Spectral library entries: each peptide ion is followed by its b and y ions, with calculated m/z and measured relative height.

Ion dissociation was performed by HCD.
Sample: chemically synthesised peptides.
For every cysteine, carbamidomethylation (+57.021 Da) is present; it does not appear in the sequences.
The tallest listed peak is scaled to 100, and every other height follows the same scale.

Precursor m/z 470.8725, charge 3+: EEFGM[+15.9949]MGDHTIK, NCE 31
147.113 (66) y1
249.655 (3) y4^2+
259.092 (17) b2
260.197 (21) y2
335.680 (16) y6^2+
361.245 (21) y3
401.200 (30) y7^2+
474.717 (34) y8^2+
498.303 (30) y4
503.228 (83) y9^2+
576.762 (24) y10^2+
613.330 (12) y5
670.352 (100) y6
801.392 (72) y7
948.428 (8) y8
1005.449 (10) y9

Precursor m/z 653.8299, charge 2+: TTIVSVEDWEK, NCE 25
147.113 (3) y1
203.103 (33) b2
276.155 (2) y2
316.187 (30) b3
415.255 (14) b4
462.235 (5) y3
496.240 (2) y8^2+
502.287 (2) b5
552.782 (6) y9^2+
577.262 (7) y4
706.304 (17) y5
805.373 (17) y6
892.405 (100) y7
991.473 (72) y8
1104.557 (34) y9
1205.605 (1) y10

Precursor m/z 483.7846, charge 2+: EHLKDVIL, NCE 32
132.102 (74) y1
245.186 (21) y2
267.109 (57) b2
361.695 (15) b6^2+
380.193 (29) b3
587.376 (7) y5
623.315 (31) b5
700.460 (13) y6
722.383 (100) b6
835.467 (25) b7

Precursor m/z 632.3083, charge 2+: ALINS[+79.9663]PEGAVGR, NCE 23
175.119 (11) y1
185.128 (40) b2
232.140 (43) y2
298.213 (21) b3
331.209 (17) y3
402.246 (7) y4
412.255 (9) b4
459.267 (17) y5
483.706 (39) y9^2+
540.248 (100) y10^2+
596.790 (10) y11^2+
685.363 (65) y7
852.361 (24) y8
966.404 (75) y9
1079.488 (19) y10

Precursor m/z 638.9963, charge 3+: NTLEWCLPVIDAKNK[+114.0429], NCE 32
188.103 (23) y2^2+
216.098 (27) b2
261.156 (10) y1
329.182 (13) b3
375.199 (24) y2
458.225 (21) b4
499.785 (27) y8^2+
503.294 (21) y3
556.327 (6) y9^2+
574.331 (40) y4
636.342 (2) y10^2+
644.304 (9) b5
689.358 (61) y5
802.442 (68) y6
804.334 (15) b6
901.510 (17) y7
917.419 (13) b7
998.563 (100) y8
1111.647 (8) y9
1271.678 (3) y10

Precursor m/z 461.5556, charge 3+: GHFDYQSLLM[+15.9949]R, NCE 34
175.119 (32) y1
195.088 (86) b2
218.123 (6) y3^2+
274.665 (2) y4^2+
322.154 (33) y2
342.156 (36) b3
435.238 (99) y3
457.183 (100) b4
548.323 (27) y4
620.246 (53) b5
635.354 (56) y5
748.305 (12) b6
763.413 (1) y6
835.337 (8) b7